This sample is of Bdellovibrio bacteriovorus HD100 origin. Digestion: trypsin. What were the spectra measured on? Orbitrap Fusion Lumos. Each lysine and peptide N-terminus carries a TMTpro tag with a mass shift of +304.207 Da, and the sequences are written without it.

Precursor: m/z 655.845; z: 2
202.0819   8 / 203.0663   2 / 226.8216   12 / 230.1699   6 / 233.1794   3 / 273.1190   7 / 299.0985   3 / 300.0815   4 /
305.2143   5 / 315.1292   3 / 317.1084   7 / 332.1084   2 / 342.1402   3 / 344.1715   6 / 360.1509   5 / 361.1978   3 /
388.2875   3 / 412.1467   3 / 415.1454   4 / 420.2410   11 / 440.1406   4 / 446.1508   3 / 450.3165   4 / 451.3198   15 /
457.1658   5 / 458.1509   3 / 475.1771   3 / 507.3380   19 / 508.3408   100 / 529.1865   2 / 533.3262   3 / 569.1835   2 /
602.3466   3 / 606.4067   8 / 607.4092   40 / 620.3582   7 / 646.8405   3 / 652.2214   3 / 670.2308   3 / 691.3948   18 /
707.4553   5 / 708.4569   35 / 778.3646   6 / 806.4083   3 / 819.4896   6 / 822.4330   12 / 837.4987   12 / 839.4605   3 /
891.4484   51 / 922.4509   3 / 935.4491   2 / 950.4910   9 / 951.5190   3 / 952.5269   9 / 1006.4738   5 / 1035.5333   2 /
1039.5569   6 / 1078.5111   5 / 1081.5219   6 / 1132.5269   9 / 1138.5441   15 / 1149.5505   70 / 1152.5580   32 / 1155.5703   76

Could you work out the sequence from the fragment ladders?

From precursor m/z 655.845 and charge 2+, the neutral mass comes to 1309.675 Da.

Starting from water plus a proton (19.018), the y series reads from the C-terminus:
y2 361.1978: +342.1800 = possibly R + W
y ion 778.3646: +417.1668 = an unread stretch
y ion 891.4484: +113.0838 = L/I
Gap between the last y ion and the whole peptide (MH+): 419.23 = D with the terminal +304.21

b fragments, read from the N-terminus, starting with one proton (1.007):
b1 420.2410: +419.2337 = D with the terminal +304.21
b2 533.3262: +113.0852 = L/I
b3 620.3582: +87.0320 = S
b4 691.3948: +71.0366 = A
b5 822.4330: +131.0382 = M
b6 950.4910: +128.0580 = Q
From the final b ion to the whole peptide (MH+ minus water): 342.18 = possibly R + W

The steps fix DLSAMQ[342.1800], where a mass stands for residues that they leave open. I and L are not distinguished.

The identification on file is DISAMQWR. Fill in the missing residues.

342.1800 = WR (calculated 342.180)
Its calculated mass is 1309.677 Da, and the precursor gives 1309.675.

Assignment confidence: firm, 99%
Fragment matches: 305.2143 cleaved tag, 344.1715 y2-17, 361.1978 y2, 420.2410 b1, 533.3262 b2, 602.3466 b3-18, 620.3582 b3, 646.8405 precursor-18(2+), 691.3948 b4, 778.3646 y6, 822.4330 b5, 891.4484 y7, 950.4910 b6